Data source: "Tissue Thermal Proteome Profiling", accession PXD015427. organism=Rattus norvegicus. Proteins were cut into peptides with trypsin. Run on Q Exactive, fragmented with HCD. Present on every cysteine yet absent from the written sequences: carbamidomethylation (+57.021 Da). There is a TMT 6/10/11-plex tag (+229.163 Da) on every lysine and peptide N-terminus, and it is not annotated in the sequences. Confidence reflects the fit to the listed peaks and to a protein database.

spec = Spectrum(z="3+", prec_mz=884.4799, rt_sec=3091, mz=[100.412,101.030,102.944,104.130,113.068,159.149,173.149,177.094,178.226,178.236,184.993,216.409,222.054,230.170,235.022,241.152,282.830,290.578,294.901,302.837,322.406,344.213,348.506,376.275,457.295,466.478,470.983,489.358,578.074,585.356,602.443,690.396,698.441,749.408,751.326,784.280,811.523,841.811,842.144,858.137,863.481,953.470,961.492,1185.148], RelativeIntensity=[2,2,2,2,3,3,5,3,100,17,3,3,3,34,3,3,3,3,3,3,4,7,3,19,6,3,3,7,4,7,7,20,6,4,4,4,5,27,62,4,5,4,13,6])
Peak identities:
376.28 → y1 +K
489.36 → y2 +I
602.44 → y3 +I
344.21 → b1 +N
457.30 → b2 +L
585.36 → b3 +Q
698.44 → b4 +L
811.52 → b5 +L
230.17 → cleaved tag
Possible peptides:
- NLQLLM[Oxidation]DRVDEM[Oxidation]SQDIIK, probability 90%
Monoisotopic mass: 2650.4076 Da | Precursor neutral mass: 2650.418 Da | Residues whose order the peaks leave open: M6-D15